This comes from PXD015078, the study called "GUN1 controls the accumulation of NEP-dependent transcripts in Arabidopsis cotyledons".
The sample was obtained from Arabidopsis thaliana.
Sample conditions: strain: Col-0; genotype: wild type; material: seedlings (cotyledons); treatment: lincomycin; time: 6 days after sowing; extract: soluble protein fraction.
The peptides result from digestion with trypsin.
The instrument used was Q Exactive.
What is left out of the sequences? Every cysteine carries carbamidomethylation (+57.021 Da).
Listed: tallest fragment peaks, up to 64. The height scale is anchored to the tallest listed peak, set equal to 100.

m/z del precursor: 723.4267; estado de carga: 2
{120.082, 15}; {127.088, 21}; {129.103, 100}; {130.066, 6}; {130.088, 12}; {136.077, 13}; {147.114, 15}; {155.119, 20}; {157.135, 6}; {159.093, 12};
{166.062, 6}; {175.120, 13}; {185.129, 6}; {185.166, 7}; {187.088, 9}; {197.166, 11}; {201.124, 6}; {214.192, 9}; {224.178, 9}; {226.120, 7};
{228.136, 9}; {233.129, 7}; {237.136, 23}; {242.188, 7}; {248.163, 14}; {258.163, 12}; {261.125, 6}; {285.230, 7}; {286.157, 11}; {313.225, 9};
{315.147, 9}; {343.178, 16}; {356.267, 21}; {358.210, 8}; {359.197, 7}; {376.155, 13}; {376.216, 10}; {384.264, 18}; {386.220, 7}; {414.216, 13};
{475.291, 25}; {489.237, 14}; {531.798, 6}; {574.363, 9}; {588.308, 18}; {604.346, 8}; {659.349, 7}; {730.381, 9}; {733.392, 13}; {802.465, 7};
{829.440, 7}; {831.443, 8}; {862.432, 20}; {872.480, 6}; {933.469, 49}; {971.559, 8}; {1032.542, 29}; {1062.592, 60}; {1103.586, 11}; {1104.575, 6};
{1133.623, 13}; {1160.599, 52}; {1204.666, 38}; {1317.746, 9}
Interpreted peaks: y1-H2O = 129.103, y9 = 1062.592, y11 = 1204.666, y4 = 475.291, a4 = 356.267, internal PYDLV = 588.308, b4 = 384.264, y1 = 147.114, y2 = 248.163, internal PYDL = 489.237, immonium Y = 136.077, y10 = 1133.623, internal PYD = 376.155, y1-NH3 = 130.088, y3 = 376.216, b2-H2O = 224.178, y5 = 574.363, y12 = 1317.746, b3 = 313.225, a2 = 214.192, y3-H2O = 358.210, b9 = 971.559, y3-NH3 = 359.197, a3 = 285.230, y7 = 802.465, b2 = 242.188, y9²⁺ = 531.798, b8 = 872.480
Proposed sequence: KIAAPYDLVVQTK (confidence 99%)
Molecular formula: C67H112N16O19 | Matched intensity: 50% | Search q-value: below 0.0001